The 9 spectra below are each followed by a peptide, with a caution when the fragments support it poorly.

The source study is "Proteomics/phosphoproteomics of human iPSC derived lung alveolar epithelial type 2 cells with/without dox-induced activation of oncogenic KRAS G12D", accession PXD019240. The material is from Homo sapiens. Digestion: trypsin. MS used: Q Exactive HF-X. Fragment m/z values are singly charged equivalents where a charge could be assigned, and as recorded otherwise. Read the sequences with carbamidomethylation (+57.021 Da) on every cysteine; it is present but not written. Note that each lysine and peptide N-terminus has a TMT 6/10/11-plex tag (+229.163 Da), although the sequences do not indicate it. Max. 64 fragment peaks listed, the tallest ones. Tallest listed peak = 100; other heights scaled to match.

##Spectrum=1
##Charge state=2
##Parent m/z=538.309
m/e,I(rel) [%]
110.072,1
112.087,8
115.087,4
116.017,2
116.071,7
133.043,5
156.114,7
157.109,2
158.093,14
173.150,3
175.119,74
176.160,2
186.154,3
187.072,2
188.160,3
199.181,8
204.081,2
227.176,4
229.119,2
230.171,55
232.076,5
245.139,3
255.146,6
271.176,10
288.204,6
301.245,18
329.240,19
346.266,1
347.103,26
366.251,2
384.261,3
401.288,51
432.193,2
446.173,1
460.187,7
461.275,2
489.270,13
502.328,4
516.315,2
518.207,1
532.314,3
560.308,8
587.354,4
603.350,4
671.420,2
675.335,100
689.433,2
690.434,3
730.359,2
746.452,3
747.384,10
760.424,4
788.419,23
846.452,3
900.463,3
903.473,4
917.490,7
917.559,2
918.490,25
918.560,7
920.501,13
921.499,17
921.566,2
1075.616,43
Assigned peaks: 112.087 = imm(R-NH3) | 133.043 = imm(C(cam)) | 157.109 = y_1-H2O | 158.093 = y_1-NH3 | 175.119 = y_1 | 187.072 = AD internal | 199.181 = LI-CO internal | 204.081 = CA-CO internal | 227.176 = LI internal | 229.119 = DL internal | 230.171 = tag ion | 232.076 = CA internal | 271.176 = y_2-NH3 | 288.204 = y_2 | 301.245 = a_1 | 329.240 = b_1 | 347.103 = CAD internal | 384.261 = y_3-NH3 | 401.288 = y_3 | 460.187 = CADL internal | 461.275 = a_2 | 489.270 = b_2 | 516.315 = y_4 | 532.314 = a_3 | 560.308 = b_3 | 587.354 = y_5 | 675.335 = b_4 | 730.359 = y_6-NH3 | 747.384 = y_6 | 760.424 = a_5 | 788.419 = b_5 | 1075.616 = prec
Proposed peptide: VCADLIR (95%)
Calculated mass: 1074.6059 Da
Precursor neutral mass: 1074.603 Da

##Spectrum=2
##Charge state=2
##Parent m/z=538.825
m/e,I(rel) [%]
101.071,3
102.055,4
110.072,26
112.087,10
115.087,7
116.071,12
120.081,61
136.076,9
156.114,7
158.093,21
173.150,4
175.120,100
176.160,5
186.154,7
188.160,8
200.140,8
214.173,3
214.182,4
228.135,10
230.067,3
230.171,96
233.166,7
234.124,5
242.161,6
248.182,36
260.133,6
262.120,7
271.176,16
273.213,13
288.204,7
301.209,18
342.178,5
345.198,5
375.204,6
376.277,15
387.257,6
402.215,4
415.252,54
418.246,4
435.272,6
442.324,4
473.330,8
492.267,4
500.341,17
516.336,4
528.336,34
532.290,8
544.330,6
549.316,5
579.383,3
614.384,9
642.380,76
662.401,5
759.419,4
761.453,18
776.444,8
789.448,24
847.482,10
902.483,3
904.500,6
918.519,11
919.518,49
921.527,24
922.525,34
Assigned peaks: 112.087 = imm(R-NH3) | 120.081 = imm(F) | 158.093 = y_1-NH3 | 175.120 = y_1 | 200.140 = NI-CO internal | 228.135 = NI internal | 230.171 = tag ion | 234.124 = NF-CO internal | 262.120 = NF internal | 271.176 = y_2-NH3 | 273.213 = a_1 | 288.204 = y_2 | 301.209 = b_1 | 342.178 = NIN internal | 375.204 = INF internal | 387.257 = a_2 | 415.252 = b_2 | 418.246 = y_3-NH3 | 435.272 = y_3 | 500.341 = a_3 | 528.336 = b_3 | 532.290 = y_4-NH3 | 549.316 = y_4 | 614.384 = a_4 | 642.380 = b_4 | 662.401 = y_5 | 759.419 = y_6-NH3 | 761.453 = a_5 | 776.444 = y_6 | 789.448 = b_5
Proposed peptide: ANINFLR (90%)
Calculated mass: 1075.6341 Da
Precursor neutral mass: 1075.635 Da

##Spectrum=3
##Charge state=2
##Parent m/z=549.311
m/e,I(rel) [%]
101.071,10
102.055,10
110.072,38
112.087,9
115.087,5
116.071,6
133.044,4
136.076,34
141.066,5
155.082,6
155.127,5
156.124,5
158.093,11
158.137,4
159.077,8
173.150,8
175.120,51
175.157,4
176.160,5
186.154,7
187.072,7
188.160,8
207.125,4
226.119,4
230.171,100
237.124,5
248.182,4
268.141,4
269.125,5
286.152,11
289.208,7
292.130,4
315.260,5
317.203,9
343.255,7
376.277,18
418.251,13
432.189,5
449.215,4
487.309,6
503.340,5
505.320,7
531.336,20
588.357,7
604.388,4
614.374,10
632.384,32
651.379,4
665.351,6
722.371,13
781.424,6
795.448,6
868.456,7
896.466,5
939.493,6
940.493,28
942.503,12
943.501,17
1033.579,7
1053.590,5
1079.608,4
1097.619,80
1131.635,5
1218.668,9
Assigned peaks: 101.071 = imm(Q) | 112.087 = imm(R-NH3) | 136.076 = imm(Y) | 158.093 = y_1-NH3 | 175.120 = y_1 | 230.171 = tag ion | 286.152 = y_2-NH3 | 289.208 = a_1 | 317.203 = b_1 | 418.251 = b_2 | 449.215 = y_3-NH3 | 503.340 = a_3 | 531.336 = b_3 | 604.388 = a_4 | 614.374 = b_4-H2O | 632.384 = b_4 | 781.424 = y_6 | 795.448 = b_5 | 1097.619 = prec
Proposed peptide: STLTYQR (80%)
Precursor neutral mass: 1096.607 Da

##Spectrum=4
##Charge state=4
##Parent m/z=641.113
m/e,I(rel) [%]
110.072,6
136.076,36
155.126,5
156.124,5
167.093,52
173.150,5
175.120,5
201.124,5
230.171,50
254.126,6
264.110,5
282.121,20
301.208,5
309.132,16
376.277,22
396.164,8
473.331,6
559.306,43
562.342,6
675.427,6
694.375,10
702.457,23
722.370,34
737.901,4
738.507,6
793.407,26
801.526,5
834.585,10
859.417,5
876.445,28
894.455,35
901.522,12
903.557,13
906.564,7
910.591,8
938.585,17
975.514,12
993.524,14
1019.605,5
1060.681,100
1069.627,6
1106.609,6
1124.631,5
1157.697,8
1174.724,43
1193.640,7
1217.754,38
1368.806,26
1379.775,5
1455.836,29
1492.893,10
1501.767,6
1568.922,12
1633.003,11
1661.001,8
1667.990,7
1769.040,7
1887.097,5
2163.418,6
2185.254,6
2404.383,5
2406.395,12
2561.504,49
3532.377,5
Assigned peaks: none made
Proposed peptide: no confident match
Precursor neutral mass: 2560.423 Da

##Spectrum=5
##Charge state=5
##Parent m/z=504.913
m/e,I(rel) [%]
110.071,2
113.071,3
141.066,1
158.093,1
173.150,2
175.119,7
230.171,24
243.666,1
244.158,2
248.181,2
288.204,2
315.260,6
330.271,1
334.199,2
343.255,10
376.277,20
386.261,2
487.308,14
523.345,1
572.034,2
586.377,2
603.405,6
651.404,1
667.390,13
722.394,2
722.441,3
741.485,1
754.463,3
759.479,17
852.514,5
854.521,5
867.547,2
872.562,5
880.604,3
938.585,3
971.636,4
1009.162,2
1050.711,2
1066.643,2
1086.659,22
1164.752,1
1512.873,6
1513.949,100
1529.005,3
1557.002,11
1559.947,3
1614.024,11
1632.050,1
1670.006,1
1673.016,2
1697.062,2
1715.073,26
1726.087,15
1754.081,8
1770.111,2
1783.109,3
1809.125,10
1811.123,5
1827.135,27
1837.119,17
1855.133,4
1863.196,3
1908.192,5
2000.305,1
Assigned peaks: 230.171 = tag ion | 376.277 = y_1 | 386.261 = b_2 | 487.308 = b_3 | 586.377 = y_3-H2O
Proposed peptide: GVTKNMAQVTKALDK (40%); or LKLTIVSTVGFGDQINK (10%)
Precursor neutral mass: 2519.529 Da

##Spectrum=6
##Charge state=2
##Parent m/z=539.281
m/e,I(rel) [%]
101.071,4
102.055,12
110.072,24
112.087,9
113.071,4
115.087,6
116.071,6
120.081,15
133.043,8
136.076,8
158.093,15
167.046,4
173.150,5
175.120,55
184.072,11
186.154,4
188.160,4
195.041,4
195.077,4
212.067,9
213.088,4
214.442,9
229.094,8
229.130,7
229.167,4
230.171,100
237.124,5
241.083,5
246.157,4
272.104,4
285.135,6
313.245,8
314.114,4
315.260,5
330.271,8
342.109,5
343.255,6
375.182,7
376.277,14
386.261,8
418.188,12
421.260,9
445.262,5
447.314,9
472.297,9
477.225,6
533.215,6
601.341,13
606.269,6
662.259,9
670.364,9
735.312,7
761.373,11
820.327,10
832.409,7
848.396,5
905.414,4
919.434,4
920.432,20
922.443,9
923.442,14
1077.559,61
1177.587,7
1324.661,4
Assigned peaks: 102.055 = imm(E) | 112.087 = imm(R-NH3) | 133.043 = imm(C(cam)) | 158.093 = y_1-NH3 | 175.120 = y_1 | 229.130 = y_2-NH3 | 230.171 = tag ion | 246.157 = y_2 | 315.260 = a_1 | 343.255 = b_1 | 472.297 = b_2 | 477.225 = y_4 | 601.341 = b_3 | 606.269 = y_5 | 735.312 = y_6 | 761.373 = b_4 | 832.409 = b_5 | 1077.559 = prec
Proposed peptide: IEECAAR (80%)
Precursor neutral mass: 1076.547 Da

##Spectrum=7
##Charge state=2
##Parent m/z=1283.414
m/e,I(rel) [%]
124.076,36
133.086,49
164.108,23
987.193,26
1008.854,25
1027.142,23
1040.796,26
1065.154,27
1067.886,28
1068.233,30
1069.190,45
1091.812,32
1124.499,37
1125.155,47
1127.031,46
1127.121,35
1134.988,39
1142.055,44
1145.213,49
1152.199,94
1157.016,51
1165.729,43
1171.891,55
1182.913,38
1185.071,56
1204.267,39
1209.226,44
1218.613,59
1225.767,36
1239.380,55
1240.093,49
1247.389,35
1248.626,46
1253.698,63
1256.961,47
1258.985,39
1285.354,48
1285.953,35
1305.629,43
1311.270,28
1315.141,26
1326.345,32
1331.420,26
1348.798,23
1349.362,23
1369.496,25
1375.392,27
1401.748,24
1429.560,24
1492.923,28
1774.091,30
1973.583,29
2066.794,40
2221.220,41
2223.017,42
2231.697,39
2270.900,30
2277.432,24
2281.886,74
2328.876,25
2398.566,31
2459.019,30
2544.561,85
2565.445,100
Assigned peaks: none made
Proposed peptide: no peptide assigned
Precursor neutral mass: 2564.813 Da

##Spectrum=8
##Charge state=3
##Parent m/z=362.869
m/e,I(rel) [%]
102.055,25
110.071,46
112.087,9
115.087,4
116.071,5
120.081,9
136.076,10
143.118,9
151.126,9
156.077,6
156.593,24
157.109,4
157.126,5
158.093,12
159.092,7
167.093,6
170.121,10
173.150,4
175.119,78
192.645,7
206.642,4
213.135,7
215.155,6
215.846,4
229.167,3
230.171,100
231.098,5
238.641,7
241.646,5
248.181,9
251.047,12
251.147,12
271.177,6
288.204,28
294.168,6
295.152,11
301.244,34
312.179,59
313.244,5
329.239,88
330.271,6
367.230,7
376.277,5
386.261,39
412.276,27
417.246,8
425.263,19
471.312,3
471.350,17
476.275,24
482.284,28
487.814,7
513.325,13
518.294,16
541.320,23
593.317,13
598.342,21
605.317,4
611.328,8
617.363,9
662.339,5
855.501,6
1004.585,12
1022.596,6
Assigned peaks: 102.055 = imm(E) | 110.071 = imm(H) | 112.087 = imm(R-NH3) | 156.593 = y_2(2+) | 157.109 = y_1-H2O | 158.093 = y_1-NH3 | 175.119 = y_1 | 213.135 = y_3(2+) | 230.171 = tag ion | 241.646 = y_4(2+) | 294.168 = y_2-H2O | 295.152 = y_2-NH3 | 301.244 = a_1 | 312.179 = y_2 | 329.239 = b_1 | 412.276 = b_2-CH4SO | 425.263 = y_3 | 476.275 = b_2 | 482.284 = y_4 | 541.320 = b_3-CH4SO | 593.317 = y_5-H2O | 598.342 = b_4-CH4SO | 605.317 = b_3 | 611.328 = y_5 | 662.339 = b_4
Proposed peptide: VM(+15.99)EGLHR (90%)
Calculated mass: 1085.5855 Da
Precursor neutral mass: 1085.585 Da

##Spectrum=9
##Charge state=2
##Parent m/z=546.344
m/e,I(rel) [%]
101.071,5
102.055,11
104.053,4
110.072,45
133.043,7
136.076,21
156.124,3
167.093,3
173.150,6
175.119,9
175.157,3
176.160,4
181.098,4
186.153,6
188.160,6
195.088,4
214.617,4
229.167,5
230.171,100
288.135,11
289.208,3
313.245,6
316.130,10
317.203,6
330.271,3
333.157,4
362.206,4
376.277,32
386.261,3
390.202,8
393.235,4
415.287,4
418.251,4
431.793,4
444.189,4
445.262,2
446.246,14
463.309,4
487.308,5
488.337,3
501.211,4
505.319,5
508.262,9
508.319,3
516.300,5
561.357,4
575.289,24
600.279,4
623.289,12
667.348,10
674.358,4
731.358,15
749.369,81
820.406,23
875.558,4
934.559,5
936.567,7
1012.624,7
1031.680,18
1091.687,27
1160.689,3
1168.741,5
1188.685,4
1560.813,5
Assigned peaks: 230.171 = tag ion | 289.208 = a_1 | 317.203 = b_1 | 376.277 = y_1 | 445.262 = b_3 | 463.309 = y_2 | 516.300 = b_4 | 1091.687 = prec
Proposed peptide: SGAALSK (75%)
Precursor neutral mass: 1090.673 Da